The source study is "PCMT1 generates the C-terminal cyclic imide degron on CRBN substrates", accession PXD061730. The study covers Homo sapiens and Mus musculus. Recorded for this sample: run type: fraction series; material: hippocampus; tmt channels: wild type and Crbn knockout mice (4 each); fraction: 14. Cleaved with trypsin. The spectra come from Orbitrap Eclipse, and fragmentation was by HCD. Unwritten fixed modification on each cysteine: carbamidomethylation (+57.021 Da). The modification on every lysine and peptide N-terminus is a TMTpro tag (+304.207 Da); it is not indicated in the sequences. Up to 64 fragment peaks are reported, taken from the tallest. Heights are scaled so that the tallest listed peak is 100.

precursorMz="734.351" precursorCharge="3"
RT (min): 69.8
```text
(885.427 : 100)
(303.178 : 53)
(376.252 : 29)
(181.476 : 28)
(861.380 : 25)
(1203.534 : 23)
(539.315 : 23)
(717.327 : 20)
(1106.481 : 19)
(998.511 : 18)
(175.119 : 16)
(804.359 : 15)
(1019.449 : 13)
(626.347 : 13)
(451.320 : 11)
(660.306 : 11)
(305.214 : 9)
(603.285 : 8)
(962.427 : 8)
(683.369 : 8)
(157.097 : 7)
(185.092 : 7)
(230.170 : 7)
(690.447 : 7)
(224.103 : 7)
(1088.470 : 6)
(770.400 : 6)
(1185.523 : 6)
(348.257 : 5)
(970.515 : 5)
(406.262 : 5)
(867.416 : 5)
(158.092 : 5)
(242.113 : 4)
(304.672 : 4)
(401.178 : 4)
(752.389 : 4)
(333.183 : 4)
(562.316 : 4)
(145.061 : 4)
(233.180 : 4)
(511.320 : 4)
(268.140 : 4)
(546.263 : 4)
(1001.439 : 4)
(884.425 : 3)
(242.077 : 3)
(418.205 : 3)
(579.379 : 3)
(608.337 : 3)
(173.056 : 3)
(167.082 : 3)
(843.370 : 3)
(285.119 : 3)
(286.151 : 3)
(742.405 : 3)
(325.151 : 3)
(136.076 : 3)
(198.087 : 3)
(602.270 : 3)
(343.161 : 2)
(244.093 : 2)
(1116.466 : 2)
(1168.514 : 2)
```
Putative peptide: AYSGSDLPSGTGSGGGGADGAR, 0.99
PTMs: only the fixed ones
Cleavages seen: 19 of 21
Protein: E3 ubiquitin-protein ligase ZNRF2 (Znrf2, Q71FD5)
Species: Mus musculus
Residues whose order the peaks leave open: G17-A18, G20-A21
Peak assignments: y_1 175.119, y_3 303.178, y_4 418.205, y_6 546.263, y_7 603.285, y_8 660.306, y_9 717.327, y_10 804.359, y_11 861.380, y_12 962.427, y_13 1019.449, y_14 1106.481, y_15 1203.534, y_15^2 602.270, b_1 376.252, b_2 539.315, b_3 626.347, b_4 683.369, b_5 770.400, b_6 885.427, b_7 998.511, y_1-NH3 158.092, y_3-NH3 286.151, y_4-NH3 401.178, y_11-H2O 843.370, y_13-H2O 1001.439, y_14-H2O 1088.470, y_15-H2O 1185.523, b_3-H2O 608.337, b_5-H2O 752.389, b_6-H2O 867.416, a_1 348.257, a_2 511.320, a_5 742.405, a_7 970.515, int SG 145.061, int PS-CO 157.097, int PS-H2O 167.082, int DG 173.056, int PS 185.092, int PSG-H2O 224.103, int PSG 242.113, int GAD 244.093, int PSGT 343.161, imm. Y 136.076, tag ion 305.214